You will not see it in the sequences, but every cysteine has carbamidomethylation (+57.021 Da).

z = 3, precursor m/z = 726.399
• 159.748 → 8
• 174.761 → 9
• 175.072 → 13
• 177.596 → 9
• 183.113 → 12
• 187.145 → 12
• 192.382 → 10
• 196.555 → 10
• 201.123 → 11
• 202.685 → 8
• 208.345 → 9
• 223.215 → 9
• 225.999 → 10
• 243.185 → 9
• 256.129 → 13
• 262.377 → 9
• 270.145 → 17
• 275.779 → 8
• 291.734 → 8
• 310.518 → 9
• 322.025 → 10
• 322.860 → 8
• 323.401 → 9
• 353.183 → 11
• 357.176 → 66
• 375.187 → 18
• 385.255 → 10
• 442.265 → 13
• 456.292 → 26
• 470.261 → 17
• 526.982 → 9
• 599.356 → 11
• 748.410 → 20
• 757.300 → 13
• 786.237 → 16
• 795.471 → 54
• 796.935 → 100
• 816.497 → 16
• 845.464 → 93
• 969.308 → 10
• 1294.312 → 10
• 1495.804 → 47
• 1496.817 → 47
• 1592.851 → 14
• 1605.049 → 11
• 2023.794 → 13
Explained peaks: 385.255: y3 +PLR; 456.292: y4 +A; 795.471: y7 +PLE; 1495.804: y13; 748.410: y13^2; 845.464: y15^2 +PP; 175.072: b2 +SS; 375.187: b4 +VT; 1592.851: b15; 796.935: b15^2; 256.129: b3-H2O; 357.176: b4-H2O; 470.261: b5-H2O; 183.113: internal VT-H2O; 201.123: internal VT; 1496.817: y13 M+1
Matches:
1. SSVTIPPPACMLKPLEAPLR (strong)
Mods: only the fixed ones; Elemental formula: C97H165N25O27S2; Monoisotopic mass: 2176.1748 Da; Matched intensity: 64%; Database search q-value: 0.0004; Organism: Sparus aurata; Measured neutral mass: 2176.175 Da; Termini: one end was not made by the enzyme

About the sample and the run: The specimen is from Sparus aurata. The proteins were cleaved with trypsin. Data acquired on Q Exactive.